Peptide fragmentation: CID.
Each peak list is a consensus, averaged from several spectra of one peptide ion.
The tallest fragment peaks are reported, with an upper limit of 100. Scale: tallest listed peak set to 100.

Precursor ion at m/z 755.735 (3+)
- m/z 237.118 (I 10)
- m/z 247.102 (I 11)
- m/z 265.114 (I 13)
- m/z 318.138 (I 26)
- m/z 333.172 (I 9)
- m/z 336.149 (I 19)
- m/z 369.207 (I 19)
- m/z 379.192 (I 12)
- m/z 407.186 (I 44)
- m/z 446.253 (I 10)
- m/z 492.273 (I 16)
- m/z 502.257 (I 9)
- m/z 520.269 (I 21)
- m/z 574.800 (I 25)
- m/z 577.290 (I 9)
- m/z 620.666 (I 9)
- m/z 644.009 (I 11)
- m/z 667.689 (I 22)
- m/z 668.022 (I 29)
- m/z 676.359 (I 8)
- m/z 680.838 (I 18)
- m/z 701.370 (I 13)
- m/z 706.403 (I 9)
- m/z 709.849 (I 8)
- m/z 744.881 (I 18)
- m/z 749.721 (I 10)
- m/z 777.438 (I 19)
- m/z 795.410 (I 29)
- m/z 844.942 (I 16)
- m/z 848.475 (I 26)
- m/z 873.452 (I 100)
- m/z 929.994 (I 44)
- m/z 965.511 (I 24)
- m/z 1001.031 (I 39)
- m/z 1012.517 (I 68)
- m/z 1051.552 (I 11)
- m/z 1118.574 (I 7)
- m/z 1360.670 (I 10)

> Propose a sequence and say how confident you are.
YTAAIGVTKPDYHAAFILADK [very high]

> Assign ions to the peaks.
237.118: a2+, 247.102: b2-H2O+, 265.114: b2+, 318.138: b3-H2O+, 333.172: y3+, 336.149: b3+, 379.192: a4+, 407.186: b4+, 446.253: y4+, 492.273: a5+, 502.257: b5-H2O+, 520.269: b5+, 574.800: y10++, 577.290: b6+, 644.009: y18+++, 667.689: y19+++, 668.022: y19+++ 13C, 676.359: b7+, 680.838: y12++, 701.370: y20+++, 706.403: y6+, 749.721: precursor-H2O+++, 777.438: y7+, 795.410: y14++, 844.942: y15++, 848.475: y8+, 873.452: y16++, 929.994: y17++, 965.511: y18++, 1001.031: y19++, 1051.552: y20++, 1360.670: y12+